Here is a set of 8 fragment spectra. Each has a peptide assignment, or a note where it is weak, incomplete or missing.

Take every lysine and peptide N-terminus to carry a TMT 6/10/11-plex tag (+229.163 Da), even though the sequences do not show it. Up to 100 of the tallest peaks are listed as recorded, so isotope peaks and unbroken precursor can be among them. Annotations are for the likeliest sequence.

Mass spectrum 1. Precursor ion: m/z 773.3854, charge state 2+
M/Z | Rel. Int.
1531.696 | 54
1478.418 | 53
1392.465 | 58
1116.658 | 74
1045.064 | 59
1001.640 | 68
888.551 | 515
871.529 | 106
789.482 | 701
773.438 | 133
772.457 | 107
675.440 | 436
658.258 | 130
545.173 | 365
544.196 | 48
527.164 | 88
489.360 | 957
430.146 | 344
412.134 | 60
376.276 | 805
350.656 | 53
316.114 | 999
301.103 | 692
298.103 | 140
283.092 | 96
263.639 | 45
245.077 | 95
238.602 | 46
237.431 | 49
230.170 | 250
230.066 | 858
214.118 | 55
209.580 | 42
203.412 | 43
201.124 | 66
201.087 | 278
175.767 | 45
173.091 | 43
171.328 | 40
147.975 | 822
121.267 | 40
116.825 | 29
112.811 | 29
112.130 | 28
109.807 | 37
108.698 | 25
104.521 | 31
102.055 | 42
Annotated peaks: none
Ranked matches: none found

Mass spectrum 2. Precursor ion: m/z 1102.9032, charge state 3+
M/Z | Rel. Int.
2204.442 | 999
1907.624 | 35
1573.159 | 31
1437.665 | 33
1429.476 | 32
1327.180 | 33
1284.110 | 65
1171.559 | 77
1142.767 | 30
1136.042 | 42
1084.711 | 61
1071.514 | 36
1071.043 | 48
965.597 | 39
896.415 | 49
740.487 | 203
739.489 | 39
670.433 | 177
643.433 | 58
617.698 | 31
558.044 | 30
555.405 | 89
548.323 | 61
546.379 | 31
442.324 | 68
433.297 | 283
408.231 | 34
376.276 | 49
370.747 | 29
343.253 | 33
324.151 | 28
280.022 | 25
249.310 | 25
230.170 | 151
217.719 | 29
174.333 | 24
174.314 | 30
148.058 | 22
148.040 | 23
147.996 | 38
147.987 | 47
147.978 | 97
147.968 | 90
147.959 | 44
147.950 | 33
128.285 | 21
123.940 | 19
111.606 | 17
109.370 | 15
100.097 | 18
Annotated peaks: 376.276 [y1]; 546.379 [y3]; 643.433 [y4]; 740.487 [y5]; 370.747 [y5^2]; 965.597 [y7]; 896.415 [b6]; 1071.514 [b15^2]; 1136.042 [b16^2]; 1171.559 [b17^2]; 1284.110 [b19^2]; 230.170 [whole tag]
Ranked matches:
1. YSAESEQSSNEEDKVEAPQPPGIK, 90%
PTMs: only the fixed ones | Chemical formula: C134[13C]12H231N32[15N]3O51 | Explained intensity: 23%

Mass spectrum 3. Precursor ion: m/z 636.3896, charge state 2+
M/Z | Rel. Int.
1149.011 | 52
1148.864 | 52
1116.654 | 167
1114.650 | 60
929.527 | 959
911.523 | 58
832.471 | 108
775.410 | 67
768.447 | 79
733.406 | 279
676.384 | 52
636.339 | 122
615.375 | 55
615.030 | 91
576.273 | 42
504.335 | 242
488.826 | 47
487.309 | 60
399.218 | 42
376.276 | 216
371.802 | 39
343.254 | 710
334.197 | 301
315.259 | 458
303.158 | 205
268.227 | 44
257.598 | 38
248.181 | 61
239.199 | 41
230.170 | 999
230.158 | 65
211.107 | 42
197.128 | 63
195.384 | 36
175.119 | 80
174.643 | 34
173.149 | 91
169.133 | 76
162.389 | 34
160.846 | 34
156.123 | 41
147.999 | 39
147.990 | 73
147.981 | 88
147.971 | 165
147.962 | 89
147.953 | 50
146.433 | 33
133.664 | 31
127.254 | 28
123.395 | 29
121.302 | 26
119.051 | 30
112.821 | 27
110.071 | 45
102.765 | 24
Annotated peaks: 376.276 [y1]; 504.335 [y2]; 676.384 [y4]; 733.406 [y5]; 832.471 [y6]; 929.527 [y7]; 343.254 [b1]; 768.447 [b6]; 487.309 [y2-NH3]; 911.523 [y7-H2O]; 315.259 [a1]; 169.133 [internal-PV-CO]; 197.128 [internal-PV]; 230.170 [whole tag]
Ranked matches:
1. LPVGGDQK, 95%
PTMs: only the fixed ones | Chemical formula: C51[13C]8H100N12[15N]2O16 | Explained intensity: 61%

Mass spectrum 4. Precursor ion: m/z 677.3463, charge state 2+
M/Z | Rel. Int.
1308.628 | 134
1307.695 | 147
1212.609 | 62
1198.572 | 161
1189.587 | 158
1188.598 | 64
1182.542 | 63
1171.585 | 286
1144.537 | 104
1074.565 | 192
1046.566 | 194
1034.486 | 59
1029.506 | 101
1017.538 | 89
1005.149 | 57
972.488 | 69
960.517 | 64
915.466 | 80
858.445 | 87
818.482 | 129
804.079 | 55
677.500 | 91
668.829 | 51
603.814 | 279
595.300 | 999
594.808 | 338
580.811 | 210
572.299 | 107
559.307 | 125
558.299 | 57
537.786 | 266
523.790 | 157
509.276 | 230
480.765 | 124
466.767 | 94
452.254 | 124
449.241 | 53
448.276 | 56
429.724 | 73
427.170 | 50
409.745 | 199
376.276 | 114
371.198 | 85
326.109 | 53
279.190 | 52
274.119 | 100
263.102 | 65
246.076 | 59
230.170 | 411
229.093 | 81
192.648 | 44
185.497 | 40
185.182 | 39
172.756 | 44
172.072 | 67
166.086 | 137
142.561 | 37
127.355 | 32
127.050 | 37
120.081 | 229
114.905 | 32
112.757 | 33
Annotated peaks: none
Ranked matches: no confident match

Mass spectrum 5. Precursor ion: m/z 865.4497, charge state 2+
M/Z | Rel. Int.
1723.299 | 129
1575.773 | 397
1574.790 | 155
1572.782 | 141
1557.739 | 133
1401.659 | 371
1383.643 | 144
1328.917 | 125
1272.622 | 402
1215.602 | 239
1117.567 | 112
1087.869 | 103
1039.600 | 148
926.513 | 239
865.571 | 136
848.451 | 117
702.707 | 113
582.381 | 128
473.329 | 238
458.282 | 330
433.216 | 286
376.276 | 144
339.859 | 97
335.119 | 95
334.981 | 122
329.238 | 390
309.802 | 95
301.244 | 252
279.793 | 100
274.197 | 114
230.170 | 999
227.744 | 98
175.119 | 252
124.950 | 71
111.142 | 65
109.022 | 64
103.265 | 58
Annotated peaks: 175.119 [y1]; 433.216 [y4]; 1215.602 [y12]; 1272.622 [y13]; 1401.659 [y14]; 329.238 [b1]; 458.282 [b2]; 926.513 [b8]; 1039.600 [b9]; 1383.643 [y14-H2O]; 301.244 [a1]; 230.170 [whole tag]
Ranked matches:
1. VEGPGSLGLEESGNR, 98%
PTMs: only the fixed ones | Chemical formula: C69[13C]4H121N20[15N]O27 | Explained intensity: 56%

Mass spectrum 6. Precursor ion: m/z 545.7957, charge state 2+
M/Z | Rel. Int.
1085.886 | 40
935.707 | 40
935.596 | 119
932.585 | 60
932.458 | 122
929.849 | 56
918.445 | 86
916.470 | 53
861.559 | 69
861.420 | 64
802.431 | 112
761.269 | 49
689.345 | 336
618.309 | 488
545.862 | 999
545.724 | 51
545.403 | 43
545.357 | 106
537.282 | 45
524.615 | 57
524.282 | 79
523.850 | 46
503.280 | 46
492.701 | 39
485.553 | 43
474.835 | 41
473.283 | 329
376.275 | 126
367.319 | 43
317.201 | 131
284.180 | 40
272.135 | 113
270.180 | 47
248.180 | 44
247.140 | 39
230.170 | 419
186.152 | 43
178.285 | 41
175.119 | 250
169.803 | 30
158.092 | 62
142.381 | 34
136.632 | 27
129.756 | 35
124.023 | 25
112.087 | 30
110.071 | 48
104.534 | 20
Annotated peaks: 175.119 [y1]; 473.283 [y4]; 317.201 [b1]; 503.280 [b2]; 618.309 [b3]; 689.345 [b4]; 802.431 [b5]; 916.470 [b6]; 158.092 [y1-NH3]; 272.135 [y2-NH3]; 537.282 [p-NH3^2]; 112.087 [immonium R-NH3]; 230.170 [whole tag]
Ranked matches:
1. SWDAINR, 75%
2. something unlisted, 25%

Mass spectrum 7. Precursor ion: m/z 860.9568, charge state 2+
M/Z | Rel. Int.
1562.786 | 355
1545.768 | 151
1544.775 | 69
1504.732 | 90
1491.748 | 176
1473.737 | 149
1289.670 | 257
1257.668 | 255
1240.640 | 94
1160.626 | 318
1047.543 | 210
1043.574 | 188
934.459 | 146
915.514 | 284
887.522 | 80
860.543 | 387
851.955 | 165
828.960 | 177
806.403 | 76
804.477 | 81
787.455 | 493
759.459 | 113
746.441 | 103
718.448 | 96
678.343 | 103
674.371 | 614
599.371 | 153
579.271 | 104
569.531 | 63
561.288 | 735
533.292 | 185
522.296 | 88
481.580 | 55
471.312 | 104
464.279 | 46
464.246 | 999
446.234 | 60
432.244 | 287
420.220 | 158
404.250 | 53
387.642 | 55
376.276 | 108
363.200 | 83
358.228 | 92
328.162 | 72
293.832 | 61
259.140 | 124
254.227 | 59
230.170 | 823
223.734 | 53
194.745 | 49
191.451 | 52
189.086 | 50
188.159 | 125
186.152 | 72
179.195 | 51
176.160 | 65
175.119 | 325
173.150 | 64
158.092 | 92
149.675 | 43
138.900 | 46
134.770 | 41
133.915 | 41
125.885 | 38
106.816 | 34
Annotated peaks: none
Ranked matches: unassigned

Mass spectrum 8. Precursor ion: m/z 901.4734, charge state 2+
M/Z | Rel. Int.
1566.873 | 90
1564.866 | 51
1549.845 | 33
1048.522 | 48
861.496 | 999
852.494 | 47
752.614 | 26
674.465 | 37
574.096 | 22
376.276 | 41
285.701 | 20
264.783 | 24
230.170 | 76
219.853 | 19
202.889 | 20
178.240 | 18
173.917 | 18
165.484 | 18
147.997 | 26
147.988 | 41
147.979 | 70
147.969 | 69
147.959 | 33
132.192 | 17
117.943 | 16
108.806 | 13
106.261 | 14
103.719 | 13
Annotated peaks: none
Ranked matches: no reliable match

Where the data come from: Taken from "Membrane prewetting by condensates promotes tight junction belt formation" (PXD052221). Biological source: Canis lupus familiaris. Proteins were subjected to digestion with trypsin. The mass spectrometer used for acquisition was Orbitrap Fusion Lumos.